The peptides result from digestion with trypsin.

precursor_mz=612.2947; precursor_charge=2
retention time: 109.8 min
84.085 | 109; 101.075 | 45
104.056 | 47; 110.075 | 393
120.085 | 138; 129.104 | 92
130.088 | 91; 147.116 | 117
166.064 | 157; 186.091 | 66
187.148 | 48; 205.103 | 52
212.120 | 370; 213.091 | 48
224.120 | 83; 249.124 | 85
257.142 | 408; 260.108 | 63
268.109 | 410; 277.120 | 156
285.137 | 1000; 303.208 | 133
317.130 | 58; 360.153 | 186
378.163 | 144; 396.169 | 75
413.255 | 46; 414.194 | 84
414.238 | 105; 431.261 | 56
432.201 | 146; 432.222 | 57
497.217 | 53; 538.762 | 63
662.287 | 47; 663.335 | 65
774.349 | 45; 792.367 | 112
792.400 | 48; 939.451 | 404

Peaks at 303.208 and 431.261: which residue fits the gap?
With a residue mass of 128.059, glutamine (Q) matches the gap of 128.053.

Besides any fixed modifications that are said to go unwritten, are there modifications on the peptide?
No modification to report.

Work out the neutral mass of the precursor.
The calculation (m/z − 1.00728) × 2 returns 1222.575 Da.

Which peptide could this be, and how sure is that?
FHFETMQGVK
Chance of being right: 99%

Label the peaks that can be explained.
m/z 104.06: imm(M)
m/z 130.09: y1-17
m/z 257.14: a2
m/z 285.14: b2
m/z 303.21: y3
m/z 360.15: internal FET-18
m/z 378.16: internal FET
m/z 414.19: b3-18
m/z 414.24: y4-17
m/z 431.26: y4
m/z 432.20: b3
m/z 538.76: y9(2+)
m/z 662.29: b5
m/z 792.40: y7
m/z 939.45: y8

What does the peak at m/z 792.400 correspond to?
The identity of the m/z 792.400 peak is y7: the last 7 residues (ETMQGVK), charge 1+.

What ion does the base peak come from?
At m/z 285.137: b2, corresponding to the first 2 residues (FH), charge 1+.